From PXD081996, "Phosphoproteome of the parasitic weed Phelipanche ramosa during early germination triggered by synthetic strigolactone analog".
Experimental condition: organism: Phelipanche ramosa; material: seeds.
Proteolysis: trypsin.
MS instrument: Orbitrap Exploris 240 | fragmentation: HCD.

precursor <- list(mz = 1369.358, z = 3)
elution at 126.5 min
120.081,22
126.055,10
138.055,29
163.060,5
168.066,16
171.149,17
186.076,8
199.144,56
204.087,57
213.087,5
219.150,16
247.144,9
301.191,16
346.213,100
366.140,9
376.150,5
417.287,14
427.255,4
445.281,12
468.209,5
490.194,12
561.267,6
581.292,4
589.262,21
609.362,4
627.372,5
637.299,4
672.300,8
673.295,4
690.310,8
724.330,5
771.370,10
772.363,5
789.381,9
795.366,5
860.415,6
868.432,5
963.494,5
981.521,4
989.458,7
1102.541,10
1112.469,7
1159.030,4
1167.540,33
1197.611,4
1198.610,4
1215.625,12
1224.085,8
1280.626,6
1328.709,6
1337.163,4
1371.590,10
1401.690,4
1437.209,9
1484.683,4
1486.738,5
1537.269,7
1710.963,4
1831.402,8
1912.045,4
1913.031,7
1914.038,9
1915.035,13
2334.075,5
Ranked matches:
1. VIFVPDYNVSVAELLIPASELSQHISTAGMEASGTSNMK	probable, 90%
Modifications: none
Monoisotopic mass: 4105.0388 Da
Matched intensity: 24%
Bonds covered: 13 of 38
Order not shown by the fragments: V1-S10, P17-H24, S26-A28, G29-E31, G34-K39
Fragment matches: imm(F) at 120.08; int PDY at 376.15; int AELL at 427.26; int PDYN at 490.19; int PDYNV at 589.26; y6 at 637.30; y7 at 724.33; y8 at 795.37; y11 at 1112.47; y23-NH3^2 at 1159.03; y23^2 at 1167.54; y24^2 at 1224.09; y25^2 at 1280.63; y26^2 at 1337.16; y14 at 1371.59; y27^2 at 1401.69; y28^2 at 1437.21; y15 at 1484.68; y29^2 at 1486.74; y23 at 2334.08